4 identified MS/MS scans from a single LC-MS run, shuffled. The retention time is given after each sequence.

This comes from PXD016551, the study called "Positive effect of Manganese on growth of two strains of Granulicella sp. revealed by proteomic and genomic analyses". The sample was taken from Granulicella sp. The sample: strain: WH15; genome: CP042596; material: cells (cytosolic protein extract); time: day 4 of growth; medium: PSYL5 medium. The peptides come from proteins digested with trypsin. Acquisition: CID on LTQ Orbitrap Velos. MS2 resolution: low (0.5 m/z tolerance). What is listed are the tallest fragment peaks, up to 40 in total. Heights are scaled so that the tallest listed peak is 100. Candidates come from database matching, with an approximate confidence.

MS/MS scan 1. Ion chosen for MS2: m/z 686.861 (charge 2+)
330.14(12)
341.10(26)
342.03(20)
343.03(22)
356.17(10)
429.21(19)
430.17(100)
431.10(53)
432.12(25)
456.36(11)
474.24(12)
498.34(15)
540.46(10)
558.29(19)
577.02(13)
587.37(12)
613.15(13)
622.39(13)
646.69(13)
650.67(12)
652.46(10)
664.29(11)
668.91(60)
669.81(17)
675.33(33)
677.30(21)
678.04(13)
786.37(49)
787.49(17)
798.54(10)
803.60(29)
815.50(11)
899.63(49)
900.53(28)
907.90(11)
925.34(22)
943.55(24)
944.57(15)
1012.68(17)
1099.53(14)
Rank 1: AMASLIDLQPGEK, probability 0.99
Peak annotations: [(343.03, "b4-H2O"), (430.17, "y4"), (456.36, "b5-H2O"), (474.24, "b5"), (558.29, "y5"), (587.37, "b6"), (678.04, "precursor-H2O++"), (786.37, "y7"), (787.49, "y7 13C"), (815.50, "b8"), (899.63, "y8"), (900.53, "y8 13C"), (925.34, "b9-H2O"), (943.55, "b9"), (944.57, "b9 13C"), (1012.68, "y9"), (1099.53, "y10")]
RT (min): 55.9

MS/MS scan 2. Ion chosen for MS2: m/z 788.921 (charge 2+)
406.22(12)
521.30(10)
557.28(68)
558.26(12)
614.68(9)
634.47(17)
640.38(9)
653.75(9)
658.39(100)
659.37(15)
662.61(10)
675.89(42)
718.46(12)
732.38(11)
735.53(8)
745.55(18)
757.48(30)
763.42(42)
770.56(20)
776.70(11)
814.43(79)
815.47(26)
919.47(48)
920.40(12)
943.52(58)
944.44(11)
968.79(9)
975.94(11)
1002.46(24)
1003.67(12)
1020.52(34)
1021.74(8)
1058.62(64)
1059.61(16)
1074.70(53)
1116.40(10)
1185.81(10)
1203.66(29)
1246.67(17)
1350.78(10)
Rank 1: ILFEMEGVTPELAK, probability 0.99
Peak annotations: [(557.28, "y5"), (558.26, "y5 13C"), (634.47, "b5"), (640.38, "y6-H2O"), (658.39, "y6"), (659.37, "y6 13C"), (675.89, "y12++"), (732.38, "y13++"), (757.48, "y7"), (763.42, "b6"), (814.43, "y8"), (815.47, "y8 13C"), (919.47, "b8"), (920.40, "b8 13C"), (943.52, "y9"), (944.44, "y9 13C"), (1002.46, "b9-H2O"), (1020.52, "b9"), (1074.70, "y10"), (1203.66, "y11"), (1246.67, "b11"), (1350.78, "y12")]
RT (min): 70.9

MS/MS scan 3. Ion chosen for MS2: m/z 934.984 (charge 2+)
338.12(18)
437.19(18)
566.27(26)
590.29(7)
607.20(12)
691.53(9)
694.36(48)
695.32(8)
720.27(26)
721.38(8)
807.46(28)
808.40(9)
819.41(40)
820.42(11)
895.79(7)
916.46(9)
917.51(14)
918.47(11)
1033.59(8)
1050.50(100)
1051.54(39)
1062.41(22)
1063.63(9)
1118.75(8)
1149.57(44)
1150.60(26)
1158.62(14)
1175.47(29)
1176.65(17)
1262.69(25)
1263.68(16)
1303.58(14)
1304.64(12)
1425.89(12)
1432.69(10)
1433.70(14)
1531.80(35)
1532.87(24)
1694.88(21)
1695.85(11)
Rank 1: ALQMYLVNEIQEVYR, probability 0.99
Peak annotations: [(338.12, "y2"), (437.19, "y3"), (566.27, "y4"), (590.29, "b5-NH3"), (607.20, "b5"), (694.36, "y5"), (695.32, "y5 13C"), (720.27, "b6"), (721.38, "b6 13C"), (807.46, "y6"), (808.40, "y6 13C"), (819.41, "b7"), (820.42, "b7 13C"), (916.46, "b8-NH3"), (1033.59, "y8-NH3"), (1050.50, "y8"), (1051.54, "y8 13C"), (1062.41, "b9"), (1149.57, "y9"), (1150.60, "y9 13C"), (1158.62, "b10-NH3"), (1175.47, "b10"), (1176.65, "b10 13C"), (1262.69, "y10"), (1263.68, "y10 13C"), (1303.58, "b11"), (1304.64, "b11 13C"), (1425.89, "y11"), (1432.69, "b12"), (1531.80, "b13"), (1532.87, "b13 13C"), (1694.88, "b14"), (1695.85, "b14 13C")]
RT (min): 76.9

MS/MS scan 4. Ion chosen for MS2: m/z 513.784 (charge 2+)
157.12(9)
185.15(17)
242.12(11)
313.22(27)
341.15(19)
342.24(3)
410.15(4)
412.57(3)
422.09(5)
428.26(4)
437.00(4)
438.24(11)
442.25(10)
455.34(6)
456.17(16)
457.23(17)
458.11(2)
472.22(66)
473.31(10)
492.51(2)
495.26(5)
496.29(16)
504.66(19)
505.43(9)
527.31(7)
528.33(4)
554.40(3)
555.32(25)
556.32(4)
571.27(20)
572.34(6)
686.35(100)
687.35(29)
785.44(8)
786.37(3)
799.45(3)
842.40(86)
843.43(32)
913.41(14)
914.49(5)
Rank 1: IAGVDVPNNK, probability 0.99
Peak annotations: [(157.12, "a2"), (185.15, "b2"), (242.12, "b3"), (313.22, "a4"), (341.15, "b4"), (428.26, "a5"), (438.24, "b5-H2O"), (456.17, "b5"), (457.23, "y9++"), (472.22, "y4"), (473.31, "y4 13C"), (504.66, "precursor-H2O++"), (527.31, "a6"), (554.40, "y5-NH3"), (555.32, "b6"), (556.32, "b6 13C"), (571.27, "y5"), (572.34, "y5 13C"), (686.35, "y6"), (687.35, "y6 13C"), (785.44, "y7"), (786.37, "y7 13C"), (842.40, "y8"), (843.43, "y8 13C"), (913.41, "y9"), (914.49, "y9 13C")]
RT (min): 30.5